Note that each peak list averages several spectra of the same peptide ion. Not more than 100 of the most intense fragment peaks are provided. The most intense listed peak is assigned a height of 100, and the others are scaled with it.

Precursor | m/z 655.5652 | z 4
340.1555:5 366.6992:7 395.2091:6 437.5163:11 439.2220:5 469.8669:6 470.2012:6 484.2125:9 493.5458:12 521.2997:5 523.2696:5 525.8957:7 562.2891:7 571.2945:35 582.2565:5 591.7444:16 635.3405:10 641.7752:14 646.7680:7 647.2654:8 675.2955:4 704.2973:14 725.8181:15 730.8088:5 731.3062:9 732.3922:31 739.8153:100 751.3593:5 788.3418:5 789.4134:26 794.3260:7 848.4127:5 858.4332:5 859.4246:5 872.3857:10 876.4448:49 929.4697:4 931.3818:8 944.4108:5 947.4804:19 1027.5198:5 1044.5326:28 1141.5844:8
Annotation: 521.2997 -> y4, 635.3405 -> y5, 732.3922 -> y6, 366.6992 -> y6++, 789.4134 -> y7, 395.2091 -> y7++, 876.4448 -> y8, 947.4804 -> y9, 1044.5326 -> y10, 1141.5844 -> y11, 571.2945 -> y11++, 794.3260 -> b6, 931.3818 -> b7, 591.7444 -> b9++, 437.5163 -> b10+++, 704.2973 -> b11++, 469.8669 -> b11+++, 739.8153 -> b12++, 493.5458 -> b12+++, 788.3418 -> b13++, 525.8957 -> b13+++, 872.3857 -> b15++, 944.4108 -> b17++, 858.4332 -> y8-H2O, 859.4246 -> y8-NH3, 929.4697 -> y9-H2O, 562.2891 -> y11-H2O++, 646.7680 -> b10-H2O++, 730.8088 -> b12-H2O++, 731.3062 -> b12-NH3++, 340.1555 -> internal NQP, 439.2220 -> internal PNQV, 470.2012 -> b11+++ 13C, 647.2654 -> b10-H2O++ 13C
Assignment: [+42.0106]-SWFGHHHHNQPAPPASGPNQVFK
Est. probability: 99%
PTMs: acetylation on the N-terminus
Molecular formula: C120H163N37O31
Theoretical neutral mass: 2618.2316 Da
Intensity explained: 88%
Backbone bonds with an ion: 13 of 22

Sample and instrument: The origin of the sample is Zea mays. Fragmentation mode: CID.